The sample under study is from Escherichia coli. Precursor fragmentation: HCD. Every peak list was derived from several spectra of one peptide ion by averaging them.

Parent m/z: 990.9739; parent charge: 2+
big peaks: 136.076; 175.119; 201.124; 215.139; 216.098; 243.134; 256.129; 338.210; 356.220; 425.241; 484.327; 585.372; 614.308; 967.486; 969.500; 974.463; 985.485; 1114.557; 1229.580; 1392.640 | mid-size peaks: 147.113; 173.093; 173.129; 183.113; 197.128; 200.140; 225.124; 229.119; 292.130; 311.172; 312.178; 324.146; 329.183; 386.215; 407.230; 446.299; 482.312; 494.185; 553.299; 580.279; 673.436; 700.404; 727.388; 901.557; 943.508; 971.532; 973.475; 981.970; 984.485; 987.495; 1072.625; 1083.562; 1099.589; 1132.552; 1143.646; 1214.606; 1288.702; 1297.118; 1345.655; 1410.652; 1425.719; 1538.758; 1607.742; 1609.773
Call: EIETYMDGVHLIC[+57.0215]TTAK
Confidence in the match: 99%
PTMs: carbamidomethylation on C13
Calculated monoisotopic mass: 1979.9332 Da
Intensity explained: 26%
Taxon: Escherichia coli
Order taken from the database: E1-I2, T4-Y5, G8-V9, H10-I12, C13-A16
Peak identities:
* 147.113 = y1
* 580.279 = y5
* 943.508 = y8
* 1099.589 = y10
* 1214.606 = y11
* 1345.655 = y12
* 1609.773 = y14
* 243.134 = b2
* 200.140 = y2-H2O
* 201.124 = y2-NH3
* 225.124 = b2-H2O
* 215.139 = a2
* 981.970 = p-H2O^2
* 136.076 = imm Y